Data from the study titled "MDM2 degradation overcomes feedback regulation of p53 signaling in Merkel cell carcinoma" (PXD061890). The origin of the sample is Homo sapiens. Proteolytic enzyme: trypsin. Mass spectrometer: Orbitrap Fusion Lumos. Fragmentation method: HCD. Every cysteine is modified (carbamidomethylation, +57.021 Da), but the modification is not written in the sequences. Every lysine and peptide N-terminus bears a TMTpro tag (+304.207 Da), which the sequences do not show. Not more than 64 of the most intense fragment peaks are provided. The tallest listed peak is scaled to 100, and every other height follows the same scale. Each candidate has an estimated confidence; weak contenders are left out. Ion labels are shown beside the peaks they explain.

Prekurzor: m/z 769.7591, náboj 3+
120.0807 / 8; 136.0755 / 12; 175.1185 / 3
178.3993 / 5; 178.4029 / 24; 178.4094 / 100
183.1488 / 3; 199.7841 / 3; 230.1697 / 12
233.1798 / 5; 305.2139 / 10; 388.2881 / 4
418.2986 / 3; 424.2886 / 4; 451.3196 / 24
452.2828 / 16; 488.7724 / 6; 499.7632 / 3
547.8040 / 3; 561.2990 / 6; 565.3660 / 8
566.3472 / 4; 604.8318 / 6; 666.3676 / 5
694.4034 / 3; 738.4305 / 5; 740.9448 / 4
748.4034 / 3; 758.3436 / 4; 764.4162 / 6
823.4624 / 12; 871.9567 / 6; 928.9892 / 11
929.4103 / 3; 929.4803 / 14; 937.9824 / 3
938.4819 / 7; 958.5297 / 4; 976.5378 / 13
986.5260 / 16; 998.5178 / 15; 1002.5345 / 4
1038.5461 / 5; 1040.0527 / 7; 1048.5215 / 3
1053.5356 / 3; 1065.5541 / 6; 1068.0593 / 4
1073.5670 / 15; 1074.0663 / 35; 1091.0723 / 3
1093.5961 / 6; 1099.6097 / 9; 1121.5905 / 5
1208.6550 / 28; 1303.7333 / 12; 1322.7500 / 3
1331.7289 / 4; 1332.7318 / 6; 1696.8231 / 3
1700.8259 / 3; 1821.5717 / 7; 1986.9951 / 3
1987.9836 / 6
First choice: unknown